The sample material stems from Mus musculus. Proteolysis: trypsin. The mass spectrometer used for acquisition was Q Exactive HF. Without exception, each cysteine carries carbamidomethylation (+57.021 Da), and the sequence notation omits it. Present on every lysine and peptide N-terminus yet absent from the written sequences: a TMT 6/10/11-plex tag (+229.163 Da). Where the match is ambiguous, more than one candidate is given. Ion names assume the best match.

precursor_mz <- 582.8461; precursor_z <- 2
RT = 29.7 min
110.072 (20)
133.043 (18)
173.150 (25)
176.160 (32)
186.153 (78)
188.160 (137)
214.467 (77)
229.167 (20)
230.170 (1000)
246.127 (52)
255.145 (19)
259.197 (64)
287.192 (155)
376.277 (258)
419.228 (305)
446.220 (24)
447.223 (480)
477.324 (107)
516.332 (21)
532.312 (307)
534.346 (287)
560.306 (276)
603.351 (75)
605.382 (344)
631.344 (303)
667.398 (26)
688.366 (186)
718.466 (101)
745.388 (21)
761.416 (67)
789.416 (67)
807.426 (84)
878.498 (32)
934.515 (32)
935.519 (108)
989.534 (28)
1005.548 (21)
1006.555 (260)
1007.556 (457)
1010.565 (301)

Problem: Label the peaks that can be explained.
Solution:
376.28  y1
477.32  y2
534.35  y3
605.38  y4
718.47  y5
878.50  y6
287.19  b1
447.22  b2
560.31  b3
631.34  b4
688.37  b5
789.42  b6
516.33  y3-H2O
259.20  a1
419.23  a2
532.31  a3
603.35  a4
761.42  a6
133.04  C(cam) immonium
230.17  intact tag

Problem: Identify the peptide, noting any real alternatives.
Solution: GCIAGTK
Estimated confidence: firm

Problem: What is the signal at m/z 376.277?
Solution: m/z 376.277 = y1; the last residue (K), charge 1+.

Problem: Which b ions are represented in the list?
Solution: b1, b2, b3, b4, b5 and b6.

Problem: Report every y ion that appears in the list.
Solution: y1, y2, y3, y4, y5 and y6.

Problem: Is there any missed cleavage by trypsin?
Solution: Count: 0.